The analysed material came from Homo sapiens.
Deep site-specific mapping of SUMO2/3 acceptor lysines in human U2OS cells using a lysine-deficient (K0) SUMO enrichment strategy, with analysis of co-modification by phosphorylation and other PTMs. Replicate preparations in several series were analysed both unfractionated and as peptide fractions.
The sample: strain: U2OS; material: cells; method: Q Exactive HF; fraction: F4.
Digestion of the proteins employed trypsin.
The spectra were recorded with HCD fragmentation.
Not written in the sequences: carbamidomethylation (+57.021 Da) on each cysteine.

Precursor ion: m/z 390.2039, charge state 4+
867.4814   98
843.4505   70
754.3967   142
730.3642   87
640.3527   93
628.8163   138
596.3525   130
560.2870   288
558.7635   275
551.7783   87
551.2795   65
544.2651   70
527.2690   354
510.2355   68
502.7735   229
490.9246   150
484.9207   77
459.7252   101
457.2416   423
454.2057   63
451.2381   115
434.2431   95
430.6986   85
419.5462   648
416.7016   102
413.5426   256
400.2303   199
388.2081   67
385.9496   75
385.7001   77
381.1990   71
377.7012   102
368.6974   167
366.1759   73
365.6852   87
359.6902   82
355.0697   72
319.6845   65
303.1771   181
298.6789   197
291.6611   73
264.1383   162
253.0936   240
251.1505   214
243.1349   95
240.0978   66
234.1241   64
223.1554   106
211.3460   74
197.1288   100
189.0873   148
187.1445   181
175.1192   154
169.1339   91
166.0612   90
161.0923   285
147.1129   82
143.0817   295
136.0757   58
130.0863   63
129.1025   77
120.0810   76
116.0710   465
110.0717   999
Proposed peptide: STLHDHLNLHSGAR (99%)
Modified residues: none
Calculated mass: 1556.7808 Da
Precursor error: +3.7 ppm
Share of listed intensity explained: 58%
Source protein: Zinc finger and BTB domain-containing protein 12 (ZBTB12, Q9Y330)
Organism: Homo sapiens
What each peak is: 110.0717 -> immonium H; 419.5462 -> y11^3+; 457.2416 -> y12^3+; 527.2690 -> y5; 560.2870 -> y10^2+; 161.0923 -> a2; 253.0936 -> internal HD; 502.7735 -> y9^2+; 251.1505 -> internal LH; 303.1771 -> y3; 368.6974 -> y7-18^2+; 264.1383 -> y5^2+; 175.1192 -> y1; 490.9246 -> y13^3+; 189.0873 -> b2; 754.3967 -> y7; 628.8163 -> y11^2+; 223.1554 -> internal LH-28; 377.7012 -> y7^2+; 459.7252 -> b8^2+; 867.4814 -> y8; 434.2431 -> y8^2+; 640.3527 -> y6; 551.7783 -> y10-17^2+; 385.7001 -> prec-18^4+; 385.9496 -> prec-17^4+; 366.1759 -> internal LHD; 551.2795 -> y10-18^2+